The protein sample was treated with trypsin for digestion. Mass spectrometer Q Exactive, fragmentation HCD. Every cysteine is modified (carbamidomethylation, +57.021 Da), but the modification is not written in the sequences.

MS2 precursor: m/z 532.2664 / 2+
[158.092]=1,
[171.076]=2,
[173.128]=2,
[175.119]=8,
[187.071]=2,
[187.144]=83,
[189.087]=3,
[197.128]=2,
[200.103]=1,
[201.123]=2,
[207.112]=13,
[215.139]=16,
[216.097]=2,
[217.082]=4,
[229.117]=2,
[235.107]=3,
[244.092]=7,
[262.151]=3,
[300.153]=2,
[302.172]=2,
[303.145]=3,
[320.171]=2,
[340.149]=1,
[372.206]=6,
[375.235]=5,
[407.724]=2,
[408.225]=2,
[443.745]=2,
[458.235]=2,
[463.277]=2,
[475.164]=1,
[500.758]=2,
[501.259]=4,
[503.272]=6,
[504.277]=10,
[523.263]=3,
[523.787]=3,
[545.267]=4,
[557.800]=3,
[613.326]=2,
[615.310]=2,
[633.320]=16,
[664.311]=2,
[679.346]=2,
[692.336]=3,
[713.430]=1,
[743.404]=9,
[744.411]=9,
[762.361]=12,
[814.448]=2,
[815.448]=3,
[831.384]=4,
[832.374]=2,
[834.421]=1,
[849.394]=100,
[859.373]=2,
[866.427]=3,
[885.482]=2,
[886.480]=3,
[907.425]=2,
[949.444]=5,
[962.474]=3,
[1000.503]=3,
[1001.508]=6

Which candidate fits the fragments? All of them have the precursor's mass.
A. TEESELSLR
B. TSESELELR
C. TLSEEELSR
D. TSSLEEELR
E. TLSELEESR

The answer is C.

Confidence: firm
Peak labels: 158.092 -> y1-NH3; 173.128 -> int LS-CO; 175.119 -> y1; 187.144 -> a2; 189.087 -> int SE-CO; 197.128 -> b2-H2O; 201.123 -> int LS; 215.139 -> b2; 217.082 -> int SE; 262.151 -> y2; 302.172 -> b3; 375.235 -> y3; 475.164 -> int SEEE; 504.277 -> y4; 523.263 -> precursor-H2O^2; 615.310 -> y5-H2O; 633.320 -> y5; 762.361 -> y6; 831.384 -> y7-H2O; 832.374 -> y7-NH3; 849.394 -> y7; 962.474 -> y8